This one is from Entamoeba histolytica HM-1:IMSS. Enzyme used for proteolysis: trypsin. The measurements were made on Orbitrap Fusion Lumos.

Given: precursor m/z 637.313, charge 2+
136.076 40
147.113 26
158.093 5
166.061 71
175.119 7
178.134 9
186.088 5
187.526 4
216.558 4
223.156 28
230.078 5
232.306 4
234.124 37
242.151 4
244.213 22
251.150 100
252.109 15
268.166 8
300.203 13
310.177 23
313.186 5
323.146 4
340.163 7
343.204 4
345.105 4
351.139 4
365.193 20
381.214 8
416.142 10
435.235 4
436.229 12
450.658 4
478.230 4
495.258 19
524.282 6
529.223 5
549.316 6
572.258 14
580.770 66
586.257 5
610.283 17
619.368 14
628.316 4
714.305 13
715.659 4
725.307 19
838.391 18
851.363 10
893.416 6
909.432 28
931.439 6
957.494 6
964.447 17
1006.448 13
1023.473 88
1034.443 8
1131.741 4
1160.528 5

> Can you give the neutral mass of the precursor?
1272.611 Da [(m/z − 1.00728) × 2].

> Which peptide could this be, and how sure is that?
{"IHNAIDDNAYK": 0.99}

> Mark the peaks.
251.150: b2, 1023.473: y9, 580.770: y10++, 136.076: Y immonium, 223.156: a2, 909.432: y8, 147.113: y1, 310.177: y2, 365.193: b3, 495.258: y4, 725.307: y6, 838.391: y7, 964.447: b9, 610.283: y5, 252.109: int HN, 572.258: y10-NH3++, 1006.448: y9-NH3, 436.229: b4, 416.142: int DDNA, 381.214: y3, 549.316: b5, 893.416: b8, 1160.528: y10, 230.078: int DN, 186.088: int NA, 158.093: int NA-CO, 323.146: int HNA, 345.105: int DDN, 478.230: y4-NH3

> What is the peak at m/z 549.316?
The ion b5 accounts for m/z 549.316: the first 5 residues (IHNAI), charge 1+.